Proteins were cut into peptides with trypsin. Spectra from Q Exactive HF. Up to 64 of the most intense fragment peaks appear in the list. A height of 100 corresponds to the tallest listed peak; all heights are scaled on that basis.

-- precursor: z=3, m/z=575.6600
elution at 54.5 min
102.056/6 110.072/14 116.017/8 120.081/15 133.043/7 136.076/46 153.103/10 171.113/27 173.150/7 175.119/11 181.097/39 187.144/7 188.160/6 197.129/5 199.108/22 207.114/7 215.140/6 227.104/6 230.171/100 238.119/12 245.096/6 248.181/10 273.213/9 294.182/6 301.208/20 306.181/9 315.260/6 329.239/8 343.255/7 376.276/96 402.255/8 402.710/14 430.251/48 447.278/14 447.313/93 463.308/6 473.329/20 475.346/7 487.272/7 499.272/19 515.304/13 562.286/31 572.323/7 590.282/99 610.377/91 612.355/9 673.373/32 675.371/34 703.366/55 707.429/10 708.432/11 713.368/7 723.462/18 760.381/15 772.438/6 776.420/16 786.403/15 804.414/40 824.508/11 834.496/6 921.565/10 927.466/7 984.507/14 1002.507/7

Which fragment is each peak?
376.276 y1, 447.313 y2, 610.377 y3, 723.462 y4, 824.508 y5, 921.565 y6, 301.208 b1, 430.251 b2, 590.282 b3, 703.366 b4, 804.414 b5, 1002.507 b7, 786.403 b5-H2O, 984.507 b7-H2O, 273.213 a1, 402.255 a2, 562.286 a3, 675.371 a4, 776.420 a5, 171.113 int TP-CO, 181.097 int TP-H2O, 187.144 int LT-CO, 197.129 int LT-H2O, 199.108 int TP, 215.140 int LT, 102.056 imm E, 133.043 imm C(cam), 136.076 imm Y, 230.171 intact tag

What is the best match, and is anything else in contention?
[TMT6plex]-AEC[Carbamidomethyl]LTPTIYAK[TMT6plex]
Assignment confidence: 99%

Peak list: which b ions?
b1, b2, b3, b4, b5 and b7.

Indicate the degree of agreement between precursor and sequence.
Theoretical m/z = 575.6601, thus error = -0.2 ppm.

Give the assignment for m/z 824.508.
You are looking at y5 at m/z 824.508, which corresponds to the last 5 residues (TIYAK), charge 1+.

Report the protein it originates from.
Creatine kinase S-type, mitochondrial (Ckmt2, Q6P8J7), residues 65 to 75.